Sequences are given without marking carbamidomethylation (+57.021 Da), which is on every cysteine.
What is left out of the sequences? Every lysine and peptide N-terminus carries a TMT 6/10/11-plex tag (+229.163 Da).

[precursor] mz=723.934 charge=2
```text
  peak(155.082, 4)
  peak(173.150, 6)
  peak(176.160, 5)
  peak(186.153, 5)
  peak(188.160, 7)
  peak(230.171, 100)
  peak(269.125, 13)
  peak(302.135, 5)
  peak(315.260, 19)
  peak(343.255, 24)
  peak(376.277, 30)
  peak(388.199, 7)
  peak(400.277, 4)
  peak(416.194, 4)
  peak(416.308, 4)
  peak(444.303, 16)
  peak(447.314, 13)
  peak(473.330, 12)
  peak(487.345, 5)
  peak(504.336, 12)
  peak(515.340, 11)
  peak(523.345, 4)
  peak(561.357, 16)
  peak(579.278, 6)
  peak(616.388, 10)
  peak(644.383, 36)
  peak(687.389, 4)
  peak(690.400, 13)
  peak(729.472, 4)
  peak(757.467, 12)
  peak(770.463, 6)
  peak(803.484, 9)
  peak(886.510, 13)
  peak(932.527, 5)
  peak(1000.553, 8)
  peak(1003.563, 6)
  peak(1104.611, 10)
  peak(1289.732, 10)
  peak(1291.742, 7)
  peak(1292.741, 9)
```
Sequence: LTAEIENAK, almost certain
Mods: only the fixed ones
Calculated mass: 1445.8495 Da
Share of listed intensity explained: 75%
Backbone bonds with an ion: 8 of 8
Residues the ladder does not order: none
Marked peaks: tag ion 230.17; internal TAE 302.14; a_1 315.26; b_1 343.26; y_1 376.28; a_2 416.31; b_2 444.30; y_2 447.31; a_3 487.35; b_3 515.34; y_3 561.36; a_4 616.39; b_4 644.38; y_4 690.40; a_5 729.47; b_5 757.47; y_5 803.48; b_6 886.51; y_6 932.53; b_7 1000.55; y_7 1003.56; y_8 1104.61

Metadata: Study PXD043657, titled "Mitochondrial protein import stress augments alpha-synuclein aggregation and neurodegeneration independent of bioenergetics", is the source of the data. Sample origin: Mus musculus. Proteolytic enzyme: trypsin. MS/MS acquired on Orbitrap Fusion Lumos.